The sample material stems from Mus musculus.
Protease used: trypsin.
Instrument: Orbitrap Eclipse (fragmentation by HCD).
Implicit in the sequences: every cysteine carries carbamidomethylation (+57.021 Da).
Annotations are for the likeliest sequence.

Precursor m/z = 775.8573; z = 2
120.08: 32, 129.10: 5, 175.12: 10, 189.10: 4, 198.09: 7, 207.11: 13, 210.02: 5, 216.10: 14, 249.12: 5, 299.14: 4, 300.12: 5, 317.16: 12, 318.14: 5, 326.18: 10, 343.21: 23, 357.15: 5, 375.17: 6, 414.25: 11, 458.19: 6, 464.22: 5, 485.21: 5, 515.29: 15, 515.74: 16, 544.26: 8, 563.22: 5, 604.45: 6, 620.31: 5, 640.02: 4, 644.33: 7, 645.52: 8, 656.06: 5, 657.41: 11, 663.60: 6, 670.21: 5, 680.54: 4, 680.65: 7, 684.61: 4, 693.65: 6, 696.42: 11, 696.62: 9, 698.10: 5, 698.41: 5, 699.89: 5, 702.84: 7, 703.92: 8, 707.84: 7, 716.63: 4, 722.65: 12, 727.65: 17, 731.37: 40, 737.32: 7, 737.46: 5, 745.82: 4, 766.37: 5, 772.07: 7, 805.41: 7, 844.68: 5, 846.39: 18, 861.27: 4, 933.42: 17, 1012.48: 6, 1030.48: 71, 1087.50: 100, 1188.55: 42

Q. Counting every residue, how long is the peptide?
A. It contains 16 residues.

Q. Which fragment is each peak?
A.
175.12 → y1+ +R
343.21 → y3+ +PA
414.25 → y4+ +A
515.29 → y5+ +T
644.33 → y6+ +E
731.37 → y7+ +S
846.39 → y8+ +D
933.42 → y9+ +S
1030.48 → y10+ +P
515.74 → y10++
1087.50 → y11+ +G
544.26 → y11++
1188.55 → y12+ +T
216.10 → b3+ +AGS
464.22 → b5+ +FT
326.18 → y3-NH3+
198.09 → b3-H2O+
249.12 → int. FT
300.12 → int. PSD
120.08 → immonium F

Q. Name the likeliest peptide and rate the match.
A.
1) AGSFTGPSDSETAPAR, near certain

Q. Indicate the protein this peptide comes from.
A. Centrosomal protein of 170 kDa protein B (Cep170b, Q80U49), residues 1164 to 1179.

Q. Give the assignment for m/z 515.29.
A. The m/z 515.29 peak is y5+, meaning the last 5 residues (TAPAR), charge 1+.

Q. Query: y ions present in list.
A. y1, y3, y4, y5, y6, y7, y8, y9, y10, y11 and y12.